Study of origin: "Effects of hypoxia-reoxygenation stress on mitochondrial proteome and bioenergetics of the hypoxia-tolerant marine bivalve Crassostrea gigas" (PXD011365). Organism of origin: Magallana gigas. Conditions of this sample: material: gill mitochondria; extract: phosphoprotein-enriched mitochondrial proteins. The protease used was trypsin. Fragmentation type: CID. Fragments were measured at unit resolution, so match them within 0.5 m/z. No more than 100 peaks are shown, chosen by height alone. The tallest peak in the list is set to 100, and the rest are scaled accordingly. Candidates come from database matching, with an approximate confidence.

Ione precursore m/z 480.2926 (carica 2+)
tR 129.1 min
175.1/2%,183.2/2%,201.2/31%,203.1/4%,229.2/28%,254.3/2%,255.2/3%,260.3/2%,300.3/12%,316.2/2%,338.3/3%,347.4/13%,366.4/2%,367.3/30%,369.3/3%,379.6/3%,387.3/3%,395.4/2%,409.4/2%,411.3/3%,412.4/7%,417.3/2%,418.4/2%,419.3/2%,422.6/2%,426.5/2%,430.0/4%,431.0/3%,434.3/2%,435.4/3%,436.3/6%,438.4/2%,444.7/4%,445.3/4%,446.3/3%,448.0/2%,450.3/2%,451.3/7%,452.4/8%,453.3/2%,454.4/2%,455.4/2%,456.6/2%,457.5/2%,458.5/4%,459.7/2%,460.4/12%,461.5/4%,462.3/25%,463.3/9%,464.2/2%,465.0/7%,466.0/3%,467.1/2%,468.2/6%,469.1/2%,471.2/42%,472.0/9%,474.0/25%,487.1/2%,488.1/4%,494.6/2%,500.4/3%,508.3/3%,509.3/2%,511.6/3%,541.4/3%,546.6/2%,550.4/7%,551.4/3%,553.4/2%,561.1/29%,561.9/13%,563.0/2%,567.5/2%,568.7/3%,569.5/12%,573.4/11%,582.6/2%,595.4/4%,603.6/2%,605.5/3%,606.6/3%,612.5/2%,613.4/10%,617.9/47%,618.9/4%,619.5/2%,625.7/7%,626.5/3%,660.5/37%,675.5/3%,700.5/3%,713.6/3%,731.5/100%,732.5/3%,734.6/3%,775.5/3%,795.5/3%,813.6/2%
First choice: DLASLLSIK (almost certain)
Mods: none
Formula: C43H78N10O14
Precursor mass error: +0.8 ppm
Share of listed intensity explained: 44%
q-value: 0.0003
Observed mass: 958.571 Da
Annotated peaks:
y2 260.3
y3 347.4
y4 460.4
y5 573.4
y6 660.5
y7 731.5
b2 229.2
b3 300.3
b4 387.3
b5 500.4
b6 613.4
b7 700.5
b8 813.6
b4-H2O 369.3
b6-H2O 595.4
b8-H2O 795.5
a2 201.2
precursor-H2O++ 471.2
y4 iso1 461.5
y7 iso1 732.5